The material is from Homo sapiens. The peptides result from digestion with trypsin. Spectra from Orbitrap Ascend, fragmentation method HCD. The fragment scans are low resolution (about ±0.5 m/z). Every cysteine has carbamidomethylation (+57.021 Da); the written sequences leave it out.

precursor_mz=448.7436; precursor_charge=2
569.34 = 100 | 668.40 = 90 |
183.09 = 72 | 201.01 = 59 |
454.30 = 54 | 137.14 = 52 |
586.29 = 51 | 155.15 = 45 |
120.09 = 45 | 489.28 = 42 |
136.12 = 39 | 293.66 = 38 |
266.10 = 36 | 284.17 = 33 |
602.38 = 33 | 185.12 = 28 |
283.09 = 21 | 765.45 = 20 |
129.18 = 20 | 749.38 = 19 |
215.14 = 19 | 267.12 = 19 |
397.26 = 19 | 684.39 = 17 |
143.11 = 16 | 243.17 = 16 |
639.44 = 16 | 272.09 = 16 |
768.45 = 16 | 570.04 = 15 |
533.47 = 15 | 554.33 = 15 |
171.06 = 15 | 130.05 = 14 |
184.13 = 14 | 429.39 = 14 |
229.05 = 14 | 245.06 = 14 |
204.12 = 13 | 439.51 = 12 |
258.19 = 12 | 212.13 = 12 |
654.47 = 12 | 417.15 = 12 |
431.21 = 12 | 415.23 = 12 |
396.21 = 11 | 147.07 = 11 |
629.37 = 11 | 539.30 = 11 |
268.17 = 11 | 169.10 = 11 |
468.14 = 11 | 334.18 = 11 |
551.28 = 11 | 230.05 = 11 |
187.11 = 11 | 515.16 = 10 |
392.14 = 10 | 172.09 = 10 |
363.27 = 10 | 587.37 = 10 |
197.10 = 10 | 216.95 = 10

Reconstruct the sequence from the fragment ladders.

Precursor: m/z 448.7436; charge: 2+; neutral mass: 895.473 Da.

The y ions, taken from the C-terminus, build up from water plus a proton (19.018):
y 155.15: +136.13 = unidentified residues
y 284.17: +129.02 = E
y 397.26: +113.09 = L/I
y 454.30: +57.04 = G
y 569.34: +115.04 = D
y 668.40: +99.06 = V
Difference between MH+ and the last y ion: 228.08 = a gap that could be D + L/I, or E + V, or M + P, or N + N

Result: {228.08}VDGLE{136.13}, incomplete where a mass is shown. L is written for L/I.

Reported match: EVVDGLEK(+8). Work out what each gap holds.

228.08 Da is EV, whose residues add up to 228.111.
136.13 Da is K(+8), whose residues add up to 136.109.
The peptide's calculated mass is 895.474 Da.

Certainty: 0.99
Fragment ions:
y1 155.15
y2 284.17
y3 397.26
y4 454.30
y5 569.34
y6 668.40
b2 229.05
y1-H2O 137.14
y5-H2O 551.28
a2 201.01